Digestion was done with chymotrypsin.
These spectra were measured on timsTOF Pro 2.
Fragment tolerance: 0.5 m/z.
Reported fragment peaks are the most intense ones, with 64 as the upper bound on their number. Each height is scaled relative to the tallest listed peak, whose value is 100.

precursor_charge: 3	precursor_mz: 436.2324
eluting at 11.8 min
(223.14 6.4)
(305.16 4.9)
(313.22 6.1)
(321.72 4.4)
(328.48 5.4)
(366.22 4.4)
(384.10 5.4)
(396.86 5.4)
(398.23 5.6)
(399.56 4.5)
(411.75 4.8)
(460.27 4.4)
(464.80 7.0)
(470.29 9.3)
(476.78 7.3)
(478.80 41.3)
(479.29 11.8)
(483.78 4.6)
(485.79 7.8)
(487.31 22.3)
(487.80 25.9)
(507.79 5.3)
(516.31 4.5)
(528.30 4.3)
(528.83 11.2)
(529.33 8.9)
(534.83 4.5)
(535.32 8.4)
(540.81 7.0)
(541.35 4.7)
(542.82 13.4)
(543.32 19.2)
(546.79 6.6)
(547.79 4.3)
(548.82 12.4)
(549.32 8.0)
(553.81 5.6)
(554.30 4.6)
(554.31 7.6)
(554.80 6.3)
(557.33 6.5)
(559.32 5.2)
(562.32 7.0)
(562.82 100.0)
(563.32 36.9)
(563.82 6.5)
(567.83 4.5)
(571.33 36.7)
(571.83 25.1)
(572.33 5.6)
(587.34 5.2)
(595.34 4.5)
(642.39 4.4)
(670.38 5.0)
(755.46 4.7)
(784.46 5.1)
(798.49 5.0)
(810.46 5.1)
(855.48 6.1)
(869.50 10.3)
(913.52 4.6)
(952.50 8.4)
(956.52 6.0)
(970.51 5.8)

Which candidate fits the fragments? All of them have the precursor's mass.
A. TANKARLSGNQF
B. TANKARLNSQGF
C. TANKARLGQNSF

Option B. b and y ion matches: 7 for A, 11 for B and 7 for C.

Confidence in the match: almost certain, 99%
Peak labels:
223.14 y2
321.72 b6++
398.23 b4-NH3
478.80 b9++
535.32 y5-NH3
542.82 b10++
567.83 y10++
571.33 b11++
642.39 b6
755.46 b7
869.50 b8
956.52 b9